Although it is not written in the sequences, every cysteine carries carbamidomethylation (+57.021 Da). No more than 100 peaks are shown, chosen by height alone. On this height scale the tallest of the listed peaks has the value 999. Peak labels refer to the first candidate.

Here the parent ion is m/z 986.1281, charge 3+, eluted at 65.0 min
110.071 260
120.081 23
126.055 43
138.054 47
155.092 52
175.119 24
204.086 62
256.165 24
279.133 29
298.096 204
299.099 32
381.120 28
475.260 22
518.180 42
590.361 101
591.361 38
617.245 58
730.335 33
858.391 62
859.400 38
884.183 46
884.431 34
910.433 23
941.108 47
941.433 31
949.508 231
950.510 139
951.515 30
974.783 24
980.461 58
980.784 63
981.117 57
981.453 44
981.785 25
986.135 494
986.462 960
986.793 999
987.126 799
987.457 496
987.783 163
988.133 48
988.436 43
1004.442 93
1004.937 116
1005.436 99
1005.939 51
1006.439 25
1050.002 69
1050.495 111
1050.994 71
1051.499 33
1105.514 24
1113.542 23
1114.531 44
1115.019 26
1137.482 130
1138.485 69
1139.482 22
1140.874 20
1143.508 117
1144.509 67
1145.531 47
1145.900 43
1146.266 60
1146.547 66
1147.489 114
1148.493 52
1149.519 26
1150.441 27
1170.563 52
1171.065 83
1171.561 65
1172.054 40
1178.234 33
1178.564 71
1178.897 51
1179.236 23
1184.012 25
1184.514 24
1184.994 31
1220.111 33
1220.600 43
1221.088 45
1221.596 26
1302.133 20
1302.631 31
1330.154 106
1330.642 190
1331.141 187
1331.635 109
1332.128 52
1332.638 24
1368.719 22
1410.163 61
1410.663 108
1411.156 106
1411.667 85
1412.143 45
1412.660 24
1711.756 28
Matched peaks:
- immonium H, 110.07
- y8, 949.51
- b2, 298.10
- y8+i, 950.51
- b10, 1143.51
- b17²⁺+i, 1004.94
- y18²⁺+i, 1050.50
- y24²⁺+i, 1410.66
- y24²⁺+2i, 1411.16
- y23²⁺, 1330.15
- y5, 590.36
- b17²⁺+2i, 1005.44
- b17²⁺, 1004.44
- y24²⁺+3i, 1411.67
- y20²⁺+i, 1171.07
- y18²⁺+2i, 1050.99
- y18²⁺, 1050.00
- b10+i, 1144.51
- y20²⁺+2i, 1171.56
- b7, 858.39
- y24²⁺, 1410.16
- b5, 617.25
- precursor-NH3³⁺, 980.46
- y20²⁺, 1170.56
- b17²⁺+3i, 1005.94
- b4, 518.18
- y20²⁺+3i, 1172.05
- y5+i, 591.36
- b7+i, 859.40
- y18²⁺+3i, 1051.50
- b6, 730.34
- y21²⁺, 1220.11
- b2+i, 299.10
- y8+2i, 951.52
- internal-CGY, 381.12
- b20²⁺, 1184.01
- y19-NH3²⁺, 1105.51
- y1, 175.12
- b20²⁺+i, 1184.51
- immonium F, 120.08
- y8²⁺, 475.26
Top hit: HCGYVLQPSTMRDEAFDPFDKSSLR
Reliability: very likely, 90%
Modified residues: only the fixed ones | Molecular formula: C128H194N36O41S2 | Calculated mass: 2955.3644 Da | Precursor mass error: -0.6 ppm | Share of listed intensity explained: 32% | Bond coverage: 10 of 24

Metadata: Source organism: Homo sapiens. The proteins had been digested by trypsin. Which fragmentation method? HCD.